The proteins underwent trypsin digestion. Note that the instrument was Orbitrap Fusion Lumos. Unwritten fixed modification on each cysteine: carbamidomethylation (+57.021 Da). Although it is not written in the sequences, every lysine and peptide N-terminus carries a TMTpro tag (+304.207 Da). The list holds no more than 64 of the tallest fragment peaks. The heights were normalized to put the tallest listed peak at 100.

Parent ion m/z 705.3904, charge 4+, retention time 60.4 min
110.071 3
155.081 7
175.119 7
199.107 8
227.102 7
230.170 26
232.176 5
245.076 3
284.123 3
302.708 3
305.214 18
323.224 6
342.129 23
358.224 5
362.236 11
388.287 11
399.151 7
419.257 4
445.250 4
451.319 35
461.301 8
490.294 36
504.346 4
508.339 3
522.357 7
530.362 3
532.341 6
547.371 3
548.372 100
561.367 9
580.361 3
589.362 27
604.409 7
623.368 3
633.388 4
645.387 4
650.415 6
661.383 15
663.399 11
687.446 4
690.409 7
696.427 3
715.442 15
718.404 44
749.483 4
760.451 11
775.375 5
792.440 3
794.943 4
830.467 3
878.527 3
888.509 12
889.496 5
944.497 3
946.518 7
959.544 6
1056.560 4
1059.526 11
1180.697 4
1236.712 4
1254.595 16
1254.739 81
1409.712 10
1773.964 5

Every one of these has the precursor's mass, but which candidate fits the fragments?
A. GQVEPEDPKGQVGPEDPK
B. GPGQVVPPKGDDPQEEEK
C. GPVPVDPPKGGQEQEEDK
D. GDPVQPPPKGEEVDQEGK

Answer: A
Compare the matched b and y ions: 15 for A, 3 for B, 2 for C and 3 for D.

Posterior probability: 99%
Fragment ions: 155.081 [internal GP], 199.107 [internal EP-CO], 227.102 [internal EP], 245.076 [internal ED], 284.123 [internal GPE], 305.214 [intact tag], 342.129 [internal PED], 362.236 [b1], 399.151 [internal GPED], 445.250 [y5++], 451.319 [y1], 490.294 [b2], 530.362 [y2-H2O], 548.372 [y2], 561.367 [a3], 589.362 [b3], 645.387 [y3-H2O], 663.399 [y3], 690.409 [a4], 715.442 [internal PKGQ], 718.404 [b4], 792.440 [y4], 794.943 [b9++], 889.496 [y5], 944.497 [b6], 946.518 [y6], 1059.526 [b7], 1773.964 [b11]
Apparently also in the isolation window: GGLEVQAK, 2+, precursor 705.43. Ions: 419.257 [b2], 522.357 [y2], 532.341 [b3], 650.415 [y3], 661.383 [b4], 749.483 [y4], 760.451 [b5], 878.527 [y5], 888.509 [b6], 959.544 [b7]